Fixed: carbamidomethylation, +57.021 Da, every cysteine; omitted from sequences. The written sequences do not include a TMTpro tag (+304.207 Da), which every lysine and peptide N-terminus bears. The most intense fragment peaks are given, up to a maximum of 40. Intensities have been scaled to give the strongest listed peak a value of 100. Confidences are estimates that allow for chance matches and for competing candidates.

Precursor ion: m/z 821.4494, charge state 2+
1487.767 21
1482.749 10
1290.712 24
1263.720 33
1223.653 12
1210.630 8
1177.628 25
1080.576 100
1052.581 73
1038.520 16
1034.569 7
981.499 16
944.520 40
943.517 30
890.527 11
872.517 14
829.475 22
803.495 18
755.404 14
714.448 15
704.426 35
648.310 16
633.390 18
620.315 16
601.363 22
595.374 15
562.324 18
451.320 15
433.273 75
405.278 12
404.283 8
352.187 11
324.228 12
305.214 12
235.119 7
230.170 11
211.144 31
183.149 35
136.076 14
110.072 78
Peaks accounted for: 352.187 y3 +LGY, 562.324 y5 +PI, 433.273 b1 +Q, 601.363 b3 +PA, 714.448 b4 +I, 829.475 b5 +D, 943.517 b7 +GG, 1080.576 b8 +H, 1177.628 b9 +P, 1290.712 b10 +I, 405.278 a1, 1052.581 a8, 183.149 int(PI-CO), 211.144 int(PI), 235.119 int(HP), 324.228 int(PIL), 110.072 imm. H, 136.076 imm. Y, 305.214 whole tag
Peptide call: QPAIDGGHPILGY, 0.99
Modifications: only the fixed ones
Chemical formula: C69[13C]7H117N17[15N]2O21
Monoisotopic mass: 1640.8847 Da
Matched intensity: 64%
Cleavages seen: 8 of 12
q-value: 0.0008
Species: Python bivittatus
Cleavage: one end was not made by the enzyme
Order taken from the database: P2-A3, L11-Y13

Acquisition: Origin (species): Python bivittatus. Conditions of this sample: material: heart ventricle tissue; mixed: pooled feeding timepoints (TMT multiplex). Proteolysis was carried out with trypsin. Measurements were performed with Q Exactive HF-X as the instrument. Charge deconvolution was applied to those fragments whose charge was readable.